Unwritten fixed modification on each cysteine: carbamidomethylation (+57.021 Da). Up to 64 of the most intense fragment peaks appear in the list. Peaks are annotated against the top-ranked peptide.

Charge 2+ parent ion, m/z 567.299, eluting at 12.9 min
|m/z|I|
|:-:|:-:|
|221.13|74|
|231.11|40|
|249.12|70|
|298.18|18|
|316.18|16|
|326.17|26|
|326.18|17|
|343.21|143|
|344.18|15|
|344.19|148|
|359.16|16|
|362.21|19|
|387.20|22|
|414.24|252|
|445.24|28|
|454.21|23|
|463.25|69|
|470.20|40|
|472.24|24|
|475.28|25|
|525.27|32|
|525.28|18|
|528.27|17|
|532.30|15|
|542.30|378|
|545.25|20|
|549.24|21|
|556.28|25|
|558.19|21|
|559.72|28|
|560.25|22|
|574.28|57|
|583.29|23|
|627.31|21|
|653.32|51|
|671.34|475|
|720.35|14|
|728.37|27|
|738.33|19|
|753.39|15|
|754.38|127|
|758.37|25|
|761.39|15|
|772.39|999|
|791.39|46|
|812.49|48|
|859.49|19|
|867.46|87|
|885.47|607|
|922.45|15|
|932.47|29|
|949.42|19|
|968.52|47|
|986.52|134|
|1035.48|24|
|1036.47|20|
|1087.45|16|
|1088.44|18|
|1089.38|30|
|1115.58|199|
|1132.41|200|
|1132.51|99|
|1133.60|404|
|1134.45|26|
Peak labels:
m/z 343.21: y3 +PAR
m/z 414.24: y4 +A
m/z 542.30: y5 +Q
m/z 671.34: y6 +E
m/z 772.39: y7 +T
m/z 885.47: y8 +I
m/z 986.52: y9 +T
m/z 249.12: b2 +FT
m/z 362.21: b3 +I
m/z 463.25: b4 +T
m/z 720.35: b6 +EQ
m/z 791.39: b7 +A
m/z 326.18: y3-NH3
m/z 525.28: y5-NH3
m/z 754.38: y7-H2O
m/z 867.46: y8-H2O
m/z 968.52: y9-H2O
m/z 231.11: b2-H2O
m/z 344.19: b3-H2O
m/z 445.24: b4-H2O
m/z 574.28: b5-H2O
m/z 221.13: a2
m/z 298.18: internal-TIT-H2O
m/z 316.18: internal-TIT
m/z 326.17: internal-ITE-H2O
m/z 344.18: internal-ITE
m/z 359.16: internal-TEQ
m/z 472.24: internal-ITEQ
Ranking:
1) FTITEQAPAR [99%]
Modifications: none
Chemical formula: C50H80N14O16
Matched intensity: 70%
Bonds covered: 7 of 9
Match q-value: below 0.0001
Neutral mass: 1132.583 Da
Residues whose order the peaks leave open: P8-R10

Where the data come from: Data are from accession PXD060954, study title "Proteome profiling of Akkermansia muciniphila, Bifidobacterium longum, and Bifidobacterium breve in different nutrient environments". Biological source: Akkermansia muciniphila ATCC BAA-835. Sample details: strain: ATCC BAA-835; treatment: monoculture; medium: BHI base medium; material: cell pellet; time: 24 h. Protease: trypsin. These spectra were measured on timsTOF Pro.